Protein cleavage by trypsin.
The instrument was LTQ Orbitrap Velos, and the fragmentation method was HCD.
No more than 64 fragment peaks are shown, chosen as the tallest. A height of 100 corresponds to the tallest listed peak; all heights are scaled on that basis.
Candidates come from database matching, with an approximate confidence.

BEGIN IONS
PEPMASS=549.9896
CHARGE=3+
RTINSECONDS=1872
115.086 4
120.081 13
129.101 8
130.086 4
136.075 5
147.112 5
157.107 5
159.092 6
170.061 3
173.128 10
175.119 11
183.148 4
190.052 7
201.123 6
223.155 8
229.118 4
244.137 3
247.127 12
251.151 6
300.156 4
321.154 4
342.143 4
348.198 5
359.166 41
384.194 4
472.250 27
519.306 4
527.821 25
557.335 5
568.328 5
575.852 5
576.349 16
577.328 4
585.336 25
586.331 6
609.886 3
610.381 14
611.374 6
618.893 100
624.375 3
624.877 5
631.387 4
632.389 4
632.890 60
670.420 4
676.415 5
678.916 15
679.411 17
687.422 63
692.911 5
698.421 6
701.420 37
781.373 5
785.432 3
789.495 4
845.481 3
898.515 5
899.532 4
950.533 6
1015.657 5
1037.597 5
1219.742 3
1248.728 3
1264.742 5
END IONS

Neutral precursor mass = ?
(m/z − 1.00728) × 3 = 1646.947 Da.

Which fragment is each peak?
173.128 (int(LS-28)), 201.123 (int(LS)), 223.155 (int(LH-28)), 229.118 (y2-18), 244.137 (b2), 247.127 (y2), 251.151 (int(LH)), 342.143 (b3-17), 359.166 (b3), 384.194 (y3), 472.250 (b4), 519.306 (b9-17(2+)), 527.821 (b9(2+)), 576.349 (b10(2+)), 585.336 (b5), 624.375 (b11-17(2+)), 632.890 (b11(2+)), 670.420 (a6), 692.911 (b12-17(2+)), 698.421 (b6), 701.420 (b12(2+)), 950.533 (y8), 1037.597 (b9-17)

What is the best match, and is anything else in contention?
#1 RSDILLSLRPLHID (confidence 0.99)

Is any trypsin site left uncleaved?
1 missed, following R1.

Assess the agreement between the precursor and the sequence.
By calculation the m/z is 549.9895, which means an error of +0.1 ppm.

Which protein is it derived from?
Beta-crystallin B3 (Crybb3, Q9JJU9), residues 97 to 110.

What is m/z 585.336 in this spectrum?
The signal at m/z 585.336 corresponds to b5, namely the first 5 residues (RSDIL), charge 1+.